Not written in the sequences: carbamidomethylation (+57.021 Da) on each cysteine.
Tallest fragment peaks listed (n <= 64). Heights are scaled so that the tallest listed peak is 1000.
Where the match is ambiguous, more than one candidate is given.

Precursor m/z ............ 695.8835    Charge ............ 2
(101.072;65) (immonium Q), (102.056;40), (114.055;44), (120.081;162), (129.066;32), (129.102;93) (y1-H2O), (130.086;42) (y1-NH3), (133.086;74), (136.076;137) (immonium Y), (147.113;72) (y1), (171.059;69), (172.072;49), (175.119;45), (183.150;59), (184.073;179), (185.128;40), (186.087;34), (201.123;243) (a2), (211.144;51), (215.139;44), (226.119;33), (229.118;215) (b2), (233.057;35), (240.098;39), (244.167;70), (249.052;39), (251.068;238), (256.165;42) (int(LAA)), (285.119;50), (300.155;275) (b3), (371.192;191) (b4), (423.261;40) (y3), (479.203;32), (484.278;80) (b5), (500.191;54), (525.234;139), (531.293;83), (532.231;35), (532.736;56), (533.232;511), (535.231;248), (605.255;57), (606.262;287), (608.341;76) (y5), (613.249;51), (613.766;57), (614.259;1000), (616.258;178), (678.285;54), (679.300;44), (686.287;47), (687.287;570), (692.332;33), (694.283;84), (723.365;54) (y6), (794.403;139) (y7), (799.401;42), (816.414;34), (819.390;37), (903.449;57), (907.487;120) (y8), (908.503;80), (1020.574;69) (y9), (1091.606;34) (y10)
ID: DLAALIADGQYLK (confidence 0.99)
Calculated mass: 1389.7504 Da | Explained intensity: 27% | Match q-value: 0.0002 | Protein: Uncharacterized protein (D9Q98_006166, A0A9D4Z0M0) | Observed mass: 1389.752 Da

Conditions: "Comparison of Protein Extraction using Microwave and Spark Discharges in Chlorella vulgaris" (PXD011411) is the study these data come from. Sample species: Chlorella vulgaris. The study compares protein extraction from the green alga Chlorella vulgaris by classical microwave treatment and by a self-developed spark discharge (plasma), and looks at protein modifications to judge which method is gentler. Proteins were recovered from the supernatant and the pellet, processed either directly after treatment or after 2 h incubation on ice. Sample conditions: material: whole cells; treatment: spark discharge; extract: pellet; time: directly processed. Proteins were subjected to digestion with trypsin. Spectra were acquired by HCD fragmentation; the instrument was Q Exactive.